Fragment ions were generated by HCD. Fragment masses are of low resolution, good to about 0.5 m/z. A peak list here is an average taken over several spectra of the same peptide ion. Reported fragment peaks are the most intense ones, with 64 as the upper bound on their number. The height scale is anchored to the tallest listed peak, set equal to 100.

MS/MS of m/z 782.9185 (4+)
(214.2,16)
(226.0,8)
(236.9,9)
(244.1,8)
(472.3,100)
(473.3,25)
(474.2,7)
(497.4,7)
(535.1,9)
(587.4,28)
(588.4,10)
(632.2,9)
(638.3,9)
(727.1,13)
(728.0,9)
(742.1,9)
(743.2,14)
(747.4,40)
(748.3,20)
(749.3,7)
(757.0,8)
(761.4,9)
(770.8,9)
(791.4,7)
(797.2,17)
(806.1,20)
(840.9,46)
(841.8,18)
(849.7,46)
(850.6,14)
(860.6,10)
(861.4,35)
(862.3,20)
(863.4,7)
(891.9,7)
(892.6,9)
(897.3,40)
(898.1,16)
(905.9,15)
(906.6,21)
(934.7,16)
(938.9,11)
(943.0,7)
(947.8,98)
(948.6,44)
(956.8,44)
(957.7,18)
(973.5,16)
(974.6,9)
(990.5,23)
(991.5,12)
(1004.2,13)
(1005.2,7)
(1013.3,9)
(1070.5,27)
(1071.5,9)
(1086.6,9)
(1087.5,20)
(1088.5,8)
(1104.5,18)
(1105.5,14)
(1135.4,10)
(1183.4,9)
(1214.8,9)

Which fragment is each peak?
472.3 -> y4, 236.9 -> y4^2, 587.4 -> y5 +D, 747.4 -> y6 +C(+57.02), 861.4 -> y7 +N, 990.5 -> y8 +E, 1104.5 -> y9 +N, 1135.4 -> y20^2, 214.2 -> b2 +VN, 497.4 -> b5 +IGL, 860.6 -> b8 +LHL, 1214.8 -> b11 +LLQ, 727.1 -> b13^2 +HT, 770.8 -> b14^2 +S, 806.1 -> b15^2 +A, 849.7 -> b16^2 +S, 956.8 -> b18^2 +LT, 1013.3 -> b19^2 +L, 1087.5 -> y9-NH3, 761.4 -> b14-H2O^2, 797.2 -> b15-H2O^2, 897.3 -> b17-H2O^2, 947.8 -> b18-H2O^2, 1004.2 -> b19-H2O^2, 840.9 -> y22^3 or b16-H2O^2, 973.5 -> b9 or y8-NH3, 1086.6 -> b10 or y9-H2O, 473.3 -> y4+i, 588.4 -> y5+i, 748.3 -> y6+i, 862.3 -> y7+i, 991.5 -> y8+i, 1088.5 -> y9-NH3+i, 1105.5 -> y9+i

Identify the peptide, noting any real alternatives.
VNIGLLHLLLQHTSASLTLNENC(+57.02)DPTVR (near certain, 99%)

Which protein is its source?
UPF0047 protein YjbQ (yjbQ, P0AF48), residues 33 to 60.